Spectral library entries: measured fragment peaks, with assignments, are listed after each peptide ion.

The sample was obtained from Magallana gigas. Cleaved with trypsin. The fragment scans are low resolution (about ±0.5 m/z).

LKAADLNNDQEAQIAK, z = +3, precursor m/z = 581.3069
```text
<mz>384.34</mz><i>3</i> "b4+"
<mz>394.34</mz><i>5</i>
<mz>412.22</mz><i>3</i>
<mz>459.18</mz><i>6</i>
<mz>466.94</mz><i>15</i>
<mz>469.64</mz><i>4</i>
<mz>478.48</mz><i>11</i> "b9++"
<mz>480.48</mz><i>15</i>
<mz>481.35</mz><i>3</i>
<mz>489.36</mz><i>7</i>
<mz>499.42</mz><i>5</i> "b5+"
<mz>500.42</mz><i>4</i>
<mz>507.20</mz><i>4</i>
<mz>508.92</mz><i>25</i> "y9++"
<mz>509.95</mz><i>5</i>
<mz>525.44</mz><i>5</i>
<mz>528.36</mz><i>3</i>
<mz>530.37</mz><i>10</i> "y5+"
<mz>531.40</mz><i>4</i> "y5+ isotope"
<mz>533.61</mz><i>7</i>
<mz>538.14</mz><i>30</i>
<mz>539.21</mz><i>3</i>
<mz>542.14</mz><i>4</i>
<mz>542.92</mz><i>3</i>
<mz>548.84</mz><i>5</i>
<mz>550.06</mz><i>5</i>
<mz>553.63</mz><i>5</i>
<mz>555.04</mz><i>5</i>
<mz>560.34</mz><i>4</i>
<mz>562.70</mz><i>8</i>
<mz>563.53</mz><i>22</i>
<mz>564.48</mz><i>7</i>
<mz>566.14</mz><i>8</i>
<mz>568.38</mz><i>5</i>
<mz>569.86</mz><i>34</i>
<mz>572.07</mz><i>100</i>
<mz>572.90</mz><i>36</i>
<mz>605.35</mz><i>6</i>
<mz>606.60</mz><i>4</i>
<mz>607.45</mz><i>3</i>
<mz>612.44</mz><i>3</i> "b6+"
<mz>636.34</mz><i>12</i>
<mz>659.42</mz><i>17</i> "y6+"
<mz>660.44</mz><i>4</i> "y6+ isotope"
<mz>668.47</mz><i>4</i>
<mz>674.17</mz><i>3</i>
<mz>685.16</mz><i>3</i>
<mz>697.79</mz><i>4</i>
<mz>713.08</mz><i>4</i>
<mz>717.23</mz><i>10</i>
<mz>718.47</mz><i>4</i>
<mz>726.39</mz><i>4</i> "b7+"
<mz>733.19</mz><i>4</i>
<mz>734.09</mz><i>4</i>
<mz>741.53</mz><i>3</i>
<mz>742.43</mz><i>4</i>
<mz>749.52</mz><i>9</i>
<mz>750.65</mz><i>6</i>
<mz>754.41</mz><i>7</i>
<mz>763.22</mz><i>6</i>
<mz>787.46</mz><i>10</i> "y7+"
<mz>798.28</mz><i>4</i>
<mz>902.49</mz><i>4</i> "y8+"
<mz>933.57</mz><i>4</i>
```
Reliability: confident

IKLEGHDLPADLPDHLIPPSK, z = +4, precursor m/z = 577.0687
```text
<mz>397.46</mz><i>14</i> "b7++ or b11+++"
<mz>428.30</mz><i>22</i> "y4+"
<mz>439.92</mz><i>15</i>
<mz>453.86</mz><i>51</i> "b8++ or y8++"
<mz>457.11</mz><i>10</i>
<mz>461.54</mz><i>9</i>
<mz>467.60</mz><i>60</i> "y13+++ or b13+++"
<mz>501.29</mz><i>14</i>
<mz>502.38</mz><i>14</i>
<mz>510.25</mz><i>9</i>
<mz>516.38</mz><i>9</i>
<mz>521.60</mz><i>16</i>
<mz>522.33</mz><i>10</i>
<mz>525.01</mz><i>14</i>
<mz>528.27</mz><i>9</i>
<mz>541.57</mz><i>11</i>
<mz>542.37</mz><i>19</i>
<mz>548.68</mz><i>11</i>
<mz>549.47</mz><i>14</i>
<mz>550.42</mz><i>11</i>
<mz>551.32</mz><i>18</i>
<mz>556.27</mz><i>13</i>
<mz>559.02</mz><i>100</i> "y10++"
<mz>560.05</mz><i>41</i>
<mz>561.28</mz><i>18</i>
<mz>563.17</mz><i>11</i>
<mz>564.54</mz><i>11</i>
<mz>565.56</mz><i>21</i>
<mz>568.12</mz><i>38</i>
<mz>568.80</mz><i>29</i>
<mz>589.10</mz><i>10</i>
<mz>595.54</mz><i>40</i> "b11++"
<mz>596.47</mz><i>12</i>
<mz>600.40</mz><i>8</i>
<mz>606.54</mz><i>8</i>
<mz>607.67</mz><i>12</i>
<mz>608.52</mz><i>11</i>
<mz>622.64</mz><i>12</i>
<mz>623.55</mz><i>8</i>
<mz>625.62</mz><i>13</i>
<mz>651.19</mz><i>9</i>
<mz>652.52</mz><i>10</i>
<mz>679.37</mz><i>10</i>
<mz>680.17</mz><i>11</i>
<mz>682.83</mz><i>10</i>
<mz>687.35</mz><i>14</i>
<mz>688.58</mz><i>68</i>
<mz>689.19</mz><i>88</i>
<mz>689.84</mz><i>15</i>
<mz>691.56</mz><i>11</i>
<mz>700.63</mz><i>90</i> "y13++ or b13++"
<mz>701.60</mz><i>26</i>
<mz>706.58</mz><i>8</i>
<mz>710.44</mz><i>8</i>
<mz>728.58</mz><i>8</i>
<mz>731.50</mz><i>28</i>
<mz>735.34</mz><i>9</i>
<mz>743.64</mz><i>10</i>
<mz>757.69</mz><i>13</i>
<mz>759.51</mz><i>8</i>
<mz>766.67</mz><i>9</i>
<mz>814.49</mz><i>9</i> "y15++"
<mz>906.54</mz><i>16</i> "y8+ or b8+"
<mz>940.50</mz><i>12</i>
```
Reliability: confident

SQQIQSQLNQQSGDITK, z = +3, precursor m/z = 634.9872
```text
<mz>315.29</mz><i>12</i>
<mz>344.21</mz><i>12</i> "b3+"
<mz>375.29</mz><i>22</i>
<mz>429.55</mz><i>11</i>
<mz>457.25</mz><i>37</i> "b4+ or b8++"
<mz>495.80</mz><i>28</i> "y9++"
<mz>505.51</mz><i>17</i>
<mz>533.20</mz><i>22</i> "y5+"
<mz>542.30</mz><i>10</i>
<mz>543.85</mz><i>19</i>
<mz>552.35</mz><i>36</i> "y10++"
<mz>569.95</mz><i>13</i>
<mz>571.23</mz><i>21</i>
<mz>576.31</mz><i>14</i>
<mz>577.52</mz><i>13</i>
<mz>578.44</mz><i>28</i> "b10++"
<mz>585.13</mz><i>50</i>
<mz>586.27</mz><i>22</i>
<mz>593.39</mz><i>11</i>
<mz>594.65</mz><i>10</i>
<mz>599.59</mz><i>15</i>
<mz>602.46</mz><i>13</i>
<mz>603.62</mz><i>13</i>
<mz>607.49</mz><i>16</i>
<mz>608.53</mz><i>15</i>
<mz>612.34</mz><i>11</i>
<mz>615.68</mz><i>15</i>
<mz>616.50</mz><i>63</i> "y11++"
<mz>617.42</mz><i>100</i>
<mz>618.29</mz><i>17</i>
<mz>619.29</mz><i>11</i>
<mz>620.39</mz><i>43</i> "y6+"
<mz>622.62</mz><i>21</i>
<mz>623.54</mz><i>71</i>
<mz>625.15</mz><i>56</i>
<mz>625.79</mz><i>50</i>
<mz>626.43</mz><i>46</i>
<mz>651.24</mz><i>28</i>
<mz>651.98</mz><i>11</i>
<mz>659.97</mz><i>98</i> "y12++"
<mz>672.44</mz><i>14</i> "b6+"
<mz>686.08</mz><i>22</i> "b12++"
<mz>691.40</mz><i>12</i>
<mz>692.38</mz><i>11</i>
<mz>699.46</mz><i>15</i>
<mz>714.72</mz><i>13</i>
<mz>715.48</mz><i>25</i>
<mz>718.38</mz><i>14</i>
<mz>724.03</mz><i>51</i> "y13++"
<mz>748.41</mz><i>28</i> "y7+"
<mz>771.68</mz><i>18</i>
<mz>800.45</mz><i>23</i> "b7+"
<mz>828.23</mz><i>13</i>
<mz>828.98</mz><i>12</i>
<mz>835.70</mz><i>17</i>
<mz>844.59</mz><i>20</i> "y15++"
<mz>845.54</mz><i>13</i>
<mz>876.42</mz><i>12</i> "y8+"
<mz>878.85</mz><i>10</i> "b16++"
<mz>913.48</mz><i>12</i> "b8+"
<mz>952.42</mz><i>20</i>
<mz>953.41</mz><i>40</i>
<mz>954.41</mz><i>14</i>
<mz>990.49</mz><i>11</i> "y9+"
```
Reliability: confident